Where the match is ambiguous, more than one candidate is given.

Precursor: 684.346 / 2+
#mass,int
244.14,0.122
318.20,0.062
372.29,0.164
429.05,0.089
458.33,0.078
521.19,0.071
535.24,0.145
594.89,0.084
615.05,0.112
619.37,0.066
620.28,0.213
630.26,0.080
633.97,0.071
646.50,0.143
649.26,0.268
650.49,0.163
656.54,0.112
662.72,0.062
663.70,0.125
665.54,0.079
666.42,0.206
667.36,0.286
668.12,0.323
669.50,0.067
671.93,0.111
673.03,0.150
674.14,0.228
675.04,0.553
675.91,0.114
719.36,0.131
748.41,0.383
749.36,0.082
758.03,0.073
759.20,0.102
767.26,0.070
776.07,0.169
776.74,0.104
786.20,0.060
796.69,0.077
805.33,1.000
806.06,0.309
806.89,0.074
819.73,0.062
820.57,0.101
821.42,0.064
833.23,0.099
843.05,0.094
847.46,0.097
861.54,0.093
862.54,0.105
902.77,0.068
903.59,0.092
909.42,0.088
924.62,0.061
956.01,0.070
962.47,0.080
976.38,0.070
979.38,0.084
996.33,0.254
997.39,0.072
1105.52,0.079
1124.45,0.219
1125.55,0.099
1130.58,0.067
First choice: VYEEVVNYKPQ
Probability: 99%
Mods: none
Formula: C63H94N14O20
Theoretical neutral mass: 1366.6769 Da
Matched intensity: 34%
Observed mass: 1366.677 Da
Explained peaks:
  244.14 y2
  372.29 y3
  521.19 b4
  535.24 y4
  620.28 b5
  649.26 y5
  675.04 precursor-H2O²⁺
  719.36 b6
  748.41 y6
  749.36 y6 iso1
  847.46 y7
  976.38 y8
  979.38 b8-NH3
  996.33 b8
  997.39 b8 iso1
  1105.52 y9
  1124.45 b9
  1125.55 b9 iso1

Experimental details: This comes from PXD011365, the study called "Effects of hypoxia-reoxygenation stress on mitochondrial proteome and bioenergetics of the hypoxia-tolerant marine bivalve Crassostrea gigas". This one is from Magallana gigas. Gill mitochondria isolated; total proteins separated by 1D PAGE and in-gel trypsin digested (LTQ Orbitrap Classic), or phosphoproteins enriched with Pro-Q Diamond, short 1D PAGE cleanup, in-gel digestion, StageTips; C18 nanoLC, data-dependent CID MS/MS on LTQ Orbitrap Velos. The enzyme used for digestion was trypsin. Expect fragment mass errors of up to 0.5 m/z.